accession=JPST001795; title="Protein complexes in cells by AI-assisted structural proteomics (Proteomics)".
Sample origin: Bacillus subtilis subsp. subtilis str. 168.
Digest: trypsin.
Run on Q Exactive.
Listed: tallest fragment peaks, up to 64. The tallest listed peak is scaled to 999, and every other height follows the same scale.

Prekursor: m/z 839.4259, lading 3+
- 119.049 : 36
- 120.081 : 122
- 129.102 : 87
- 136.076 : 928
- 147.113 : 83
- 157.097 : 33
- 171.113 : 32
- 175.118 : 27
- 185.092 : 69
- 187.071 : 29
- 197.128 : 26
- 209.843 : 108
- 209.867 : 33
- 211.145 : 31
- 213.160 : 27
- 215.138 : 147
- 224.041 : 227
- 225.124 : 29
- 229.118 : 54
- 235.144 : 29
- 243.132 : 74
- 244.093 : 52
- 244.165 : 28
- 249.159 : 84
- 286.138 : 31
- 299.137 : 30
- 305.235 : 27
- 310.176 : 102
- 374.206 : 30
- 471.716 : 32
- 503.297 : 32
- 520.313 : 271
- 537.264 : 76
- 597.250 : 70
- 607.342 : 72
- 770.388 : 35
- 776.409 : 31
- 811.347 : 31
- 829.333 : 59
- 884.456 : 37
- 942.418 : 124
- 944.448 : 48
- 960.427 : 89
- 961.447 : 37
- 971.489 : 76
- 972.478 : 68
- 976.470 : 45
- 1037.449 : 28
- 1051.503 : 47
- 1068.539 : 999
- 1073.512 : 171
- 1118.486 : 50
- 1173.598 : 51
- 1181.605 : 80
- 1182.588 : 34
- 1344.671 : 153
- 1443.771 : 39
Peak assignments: y(1) 147.113, y(2) 310.176, y(4) 520.313, y(5) 607.342, y(7) 884.456, y(8) 971.489, y(9) 1068.539, y(10) 1181.605, y(11) 1344.671, y(12) 1443.771, b(2) 243.132, b(8) 960.427, b(9) 1073.512, y(1)-H2O 129.102, y(9)-NH3 1051.503, b(2)-H2O 225.124, b(5)-H2O 597.250, b(7)-H2O 829.333, b(8)-H2O 942.418, a(2) 215.138, internal PS-CO 157.097, internal PS 185.092, internal LP 211.145, internal LV 213.160, internal NE 244.093, internal PSN 299.137, internal YLP 374.206, Imm-Y 136.076
Plausible peptides:
#1 ELNEEMTLLVYLPSNYSPLYK (99%)
Molecular formula: C116H178N24O36S; Precursor mass error: +0.1 ppm; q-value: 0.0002; Taxon: Bacillus subtilis; Observed mass: 2515.256 Da